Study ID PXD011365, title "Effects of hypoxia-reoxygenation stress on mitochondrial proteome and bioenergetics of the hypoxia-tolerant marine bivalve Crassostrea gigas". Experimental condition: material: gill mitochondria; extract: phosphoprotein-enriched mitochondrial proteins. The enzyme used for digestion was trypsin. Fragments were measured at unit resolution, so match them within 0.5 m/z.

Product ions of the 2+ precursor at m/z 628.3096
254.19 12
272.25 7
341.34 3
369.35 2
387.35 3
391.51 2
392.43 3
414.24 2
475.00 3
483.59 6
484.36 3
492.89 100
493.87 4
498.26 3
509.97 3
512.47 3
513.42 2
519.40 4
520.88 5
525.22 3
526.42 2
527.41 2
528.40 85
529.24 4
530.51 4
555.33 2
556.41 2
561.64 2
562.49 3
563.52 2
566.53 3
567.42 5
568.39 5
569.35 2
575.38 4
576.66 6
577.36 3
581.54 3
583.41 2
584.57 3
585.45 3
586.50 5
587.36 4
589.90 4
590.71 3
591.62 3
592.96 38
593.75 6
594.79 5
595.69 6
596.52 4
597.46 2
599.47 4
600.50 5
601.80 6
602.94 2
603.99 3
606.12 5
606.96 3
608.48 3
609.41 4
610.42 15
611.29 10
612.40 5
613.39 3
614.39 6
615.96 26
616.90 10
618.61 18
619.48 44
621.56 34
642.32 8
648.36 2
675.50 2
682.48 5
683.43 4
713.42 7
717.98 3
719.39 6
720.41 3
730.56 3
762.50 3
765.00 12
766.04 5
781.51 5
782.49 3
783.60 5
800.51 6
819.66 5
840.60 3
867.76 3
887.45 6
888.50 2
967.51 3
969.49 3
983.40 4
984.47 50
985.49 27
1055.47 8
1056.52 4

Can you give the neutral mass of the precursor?
By the relation M = (m/z − 1.00728) × 2, M is 1254.605 Da.

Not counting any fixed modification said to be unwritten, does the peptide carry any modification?
None to report.

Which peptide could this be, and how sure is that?
LSAPSSASYTGSK, 0.99

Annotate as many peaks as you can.
b3-H2O (254.19), b3 (272.25), y10++ (492.89), y11++ (528.40), y5 (555.33), b7 (614.39), prec-H2O++ (619.48), y6 (642.32), y7 (713.42), y8 (800.51), y9 (887.45), y9 13C (888.50), y10-NH3 (967.51), y10 (984.47), y10 13C (985.49)

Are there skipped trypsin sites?
No missed cleavages.